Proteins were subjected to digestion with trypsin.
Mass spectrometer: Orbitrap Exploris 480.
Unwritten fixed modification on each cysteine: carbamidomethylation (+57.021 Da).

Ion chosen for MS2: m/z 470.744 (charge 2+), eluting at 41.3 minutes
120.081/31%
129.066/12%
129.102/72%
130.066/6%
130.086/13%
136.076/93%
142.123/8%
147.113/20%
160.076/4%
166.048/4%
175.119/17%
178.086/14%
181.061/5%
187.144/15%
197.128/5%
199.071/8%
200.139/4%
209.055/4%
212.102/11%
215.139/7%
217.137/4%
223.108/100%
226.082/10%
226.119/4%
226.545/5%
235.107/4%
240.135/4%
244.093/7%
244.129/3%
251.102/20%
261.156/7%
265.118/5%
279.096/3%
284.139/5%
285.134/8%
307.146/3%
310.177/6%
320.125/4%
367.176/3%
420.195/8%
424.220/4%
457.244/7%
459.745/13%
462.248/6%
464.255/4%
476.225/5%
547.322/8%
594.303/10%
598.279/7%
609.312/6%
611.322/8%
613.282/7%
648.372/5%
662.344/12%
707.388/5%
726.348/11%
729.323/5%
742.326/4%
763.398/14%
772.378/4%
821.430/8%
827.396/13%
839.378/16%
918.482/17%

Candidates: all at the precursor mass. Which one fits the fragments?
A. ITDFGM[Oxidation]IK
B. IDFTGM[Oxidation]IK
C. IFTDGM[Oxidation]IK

A, i.e. ITDFGM[Oxidation]IK. b and y ions matched to peaks: 6 for A, 3 for B and 4 for C.

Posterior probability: 99%
Fragment assignments: immonium F = 120.08; y1-H2O = 129.10; y1-NH3 = 130.09; y1 = 147.11; a2 = 187.14; b2-H2O = 197.13; b2 = 215.14; y4 = 464.26; y5-CH4SO = 547.32; y5 = 611.32; y6 = 726.35; y7-CH4SO = 763.40; y7 = 827.40